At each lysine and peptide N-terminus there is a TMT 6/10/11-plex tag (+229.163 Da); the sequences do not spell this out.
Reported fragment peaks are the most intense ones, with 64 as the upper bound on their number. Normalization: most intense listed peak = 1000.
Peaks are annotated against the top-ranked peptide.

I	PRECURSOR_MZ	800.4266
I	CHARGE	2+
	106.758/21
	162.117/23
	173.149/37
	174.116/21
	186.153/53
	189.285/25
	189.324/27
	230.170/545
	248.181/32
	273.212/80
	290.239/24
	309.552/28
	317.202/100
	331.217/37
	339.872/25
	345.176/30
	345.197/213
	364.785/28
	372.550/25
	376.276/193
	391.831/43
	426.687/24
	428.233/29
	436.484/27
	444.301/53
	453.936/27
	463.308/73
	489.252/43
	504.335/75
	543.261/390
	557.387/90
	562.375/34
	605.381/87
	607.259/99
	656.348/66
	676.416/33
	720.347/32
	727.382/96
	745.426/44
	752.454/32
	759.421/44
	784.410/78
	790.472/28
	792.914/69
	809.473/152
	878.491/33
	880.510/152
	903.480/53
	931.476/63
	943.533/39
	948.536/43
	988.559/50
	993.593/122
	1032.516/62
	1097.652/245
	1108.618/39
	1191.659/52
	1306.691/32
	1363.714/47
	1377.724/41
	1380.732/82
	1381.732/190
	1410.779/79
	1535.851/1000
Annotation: 376.276 = y1 +K, 504.335 = y2 +Q, 605.381 = y3 +T, 752.454 = y4 +F, 809.473 = y5 +G, 880.510 = y6 +A, 993.593 = y7 +I, 1108.618 = y8 +D, 345.197 = b1 +D, 607.259 = b3 +M[Oxidation]D, 720.347 = b4 +I, 1191.659 = y9-CH4SO, 428.233 = b2-CH4SO, 543.261 = b3-CH4SO, 656.348 = b4-CH4SO, 727.382 = b5-CH4SO, 784.410 = b6-CH4SO, 931.476 = b7-CH4SO, 1032.516 = b8-CH4SO, 317.202 = a1, 230.170 = intact tag
Candidates:
1) DM[Oxidation]DIAGFTQK | 0.99
PTMs: oxidation on M2 | Molecular formula: C64[13C]8H116N14[15N]2O22S | Explained intensity: 46% | From protein: Unconventional myosin-XVIIIa (MYO18A, A0A8C0TJ81) | Location: 1502-1511 | Taxon: Canis lupus | Neutral mass: 1598.839 Da | Residues the ladder does not order: none

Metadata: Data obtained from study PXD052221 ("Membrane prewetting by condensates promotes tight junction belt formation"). Organism(s): Canis lupus familiaris. Sample conditions: strain: MDCK-II. Proteolytic enzyme: trypsin. Instrument used: Orbitrap Fusion Lumos.